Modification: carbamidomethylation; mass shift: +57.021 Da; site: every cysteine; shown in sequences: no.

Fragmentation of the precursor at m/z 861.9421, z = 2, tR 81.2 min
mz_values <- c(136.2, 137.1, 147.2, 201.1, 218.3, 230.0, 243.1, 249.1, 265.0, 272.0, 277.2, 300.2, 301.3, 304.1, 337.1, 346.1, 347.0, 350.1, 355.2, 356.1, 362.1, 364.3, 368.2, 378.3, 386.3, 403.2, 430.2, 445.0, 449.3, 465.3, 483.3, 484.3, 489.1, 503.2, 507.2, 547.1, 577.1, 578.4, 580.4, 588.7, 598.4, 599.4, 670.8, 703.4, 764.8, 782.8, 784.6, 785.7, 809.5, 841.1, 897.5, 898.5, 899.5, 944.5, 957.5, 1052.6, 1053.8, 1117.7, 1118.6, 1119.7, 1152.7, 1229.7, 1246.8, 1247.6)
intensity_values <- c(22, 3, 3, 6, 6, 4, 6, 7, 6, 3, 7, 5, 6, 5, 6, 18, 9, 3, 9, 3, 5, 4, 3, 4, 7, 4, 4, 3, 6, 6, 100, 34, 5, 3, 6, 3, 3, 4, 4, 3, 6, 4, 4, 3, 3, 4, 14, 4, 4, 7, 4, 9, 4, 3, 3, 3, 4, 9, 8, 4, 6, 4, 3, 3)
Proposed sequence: VTYLEGYLWDPPAAK, probability 99%
Modified residues: none; Theoretical neutral mass: 1721.8665 Da; Precursor error: +1.8 ppm; Intensity explained: 53%; Cleavages seen: 9 of 14; Protein match: Adenosine kinase (BK022_13395, A0A1S1P509); Species: Methylorubrum extorquens; Precursor neutral mass: 1721.870 Da
Peak labels: 136.2 -> imm(Y); 147.2 -> y1; 218.3 -> y2; 346.1 -> b3-H2O; 364.3 -> b3; 368.2 -> y4-H2O; 386.3 -> y4; 465.3 -> y5-H2O; 483.3 -> y5; 484.3 -> y5+i; 578.4 -> a5; 580.4 -> y6-H2O; 598.4 -> y6; 784.6 -> y7; 785.7 -> y7+i; 897.5 -> y8; 1117.7 -> y10; 1229.7 -> y11-NH3

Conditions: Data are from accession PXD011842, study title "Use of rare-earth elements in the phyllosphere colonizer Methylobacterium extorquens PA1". The biological material was derived from Methylorubrum extorquens PA1. Conditions of this sample: strain: PA1; material: bacterial cells. The enzyme used for digestion was trypsin. The mass spectrometer used was Orbitrap Fusion, with HCD as the fragmentation method. Low-resolution MS/MS; allow 0.5 m/z on fragment masses.